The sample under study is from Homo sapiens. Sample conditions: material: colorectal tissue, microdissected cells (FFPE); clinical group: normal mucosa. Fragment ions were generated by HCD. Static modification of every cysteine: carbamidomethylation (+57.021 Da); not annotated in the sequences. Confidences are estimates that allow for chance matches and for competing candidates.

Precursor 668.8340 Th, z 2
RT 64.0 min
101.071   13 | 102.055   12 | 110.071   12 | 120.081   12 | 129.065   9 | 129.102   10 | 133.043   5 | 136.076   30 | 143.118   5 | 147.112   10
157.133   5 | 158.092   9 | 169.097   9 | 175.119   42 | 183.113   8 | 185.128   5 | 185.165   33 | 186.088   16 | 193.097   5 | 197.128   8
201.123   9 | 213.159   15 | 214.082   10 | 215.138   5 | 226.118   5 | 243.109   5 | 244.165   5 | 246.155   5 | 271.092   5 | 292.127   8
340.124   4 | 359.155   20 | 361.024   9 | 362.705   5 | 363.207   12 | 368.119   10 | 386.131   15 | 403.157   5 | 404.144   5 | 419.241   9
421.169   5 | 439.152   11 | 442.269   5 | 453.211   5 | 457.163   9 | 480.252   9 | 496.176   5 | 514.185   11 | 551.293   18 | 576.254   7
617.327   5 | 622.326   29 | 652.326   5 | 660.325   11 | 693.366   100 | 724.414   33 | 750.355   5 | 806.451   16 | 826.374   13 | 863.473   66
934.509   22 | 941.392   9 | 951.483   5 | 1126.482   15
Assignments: 175.119 is y1 +R, 246.155 is y2 +A, 480.252 is y4 +YA, 551.293 is y5 +A, 622.326 is y6 +A, 693.366 is y7 +A, 806.451 is y8 +I, 863.473 is y9 +G, 934.509 is y10 +A, 403.157 is b5, 158.092 is y1-NH3, 214.082 is b3-H2O, 386.131 is b5-NH3, 457.163 is b6-NH3, 514.185 is b7-NH3, 660.325 is precursor-NH3++, 101.071 is int(AG-CO), 129.065 is int(AG), 157.133 is int(IA-CO), 185.128 is int(IA), 186.088 is int(NA), 243.109 is int(GNA), 136.076 is immonium Y
What it could be:
* SSGGNAGIAAAYAAR (high)
Elemental formula: C55H89N19O20
Calculated monoisotopic mass: 1335.6531 Da
Intensity explained: 55%
Bond coverage: 9 of 14
Taxon: Homo sapiens
Order not fixed by the main ion series: S1-N5, Y12-A13